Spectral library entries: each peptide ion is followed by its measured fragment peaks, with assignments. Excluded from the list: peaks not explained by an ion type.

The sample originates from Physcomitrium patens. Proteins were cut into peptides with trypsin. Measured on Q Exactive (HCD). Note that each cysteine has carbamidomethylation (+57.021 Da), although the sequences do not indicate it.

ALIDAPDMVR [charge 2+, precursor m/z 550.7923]
BEGIN PEAKS
157.134  100% "a2+"
175.119  19% "y1+"
185.128  60% "b2+"
300.154  7% "y5-H2O++"
309.157  8% "y5++"
344.677  7% "y6++"
405.232  20% "y3+"
413.239  7% "b4+"
520.255  4% "y4+"
617.308  56% "y5+"
688.346  75% "y6+"
803.372  89% "y7+"
916.458  46% "y8+"
END PEAKS
Reliability: 0.99

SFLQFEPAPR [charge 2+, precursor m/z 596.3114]
BEGIN PEAKS
101.072  10% "Q immonium"
120.081  48% "F immonium"
169.098  11% "int PA"
207.113  100% "a2+"
235.108  70% "b2+"
242.149  31% "int LQ"
255.144  13% "y2-NH3+"
272.172  9% "y2+"
348.191  17% "b3+"
413.711  16% "y7-H2O++"
440.262  92% "y4+"
569.302  34% "y5+"
716.373  99% "y6+"
844.427  49% "y7+"
957.519  24% "y8+"
END PEAKS
Reliability: 0.99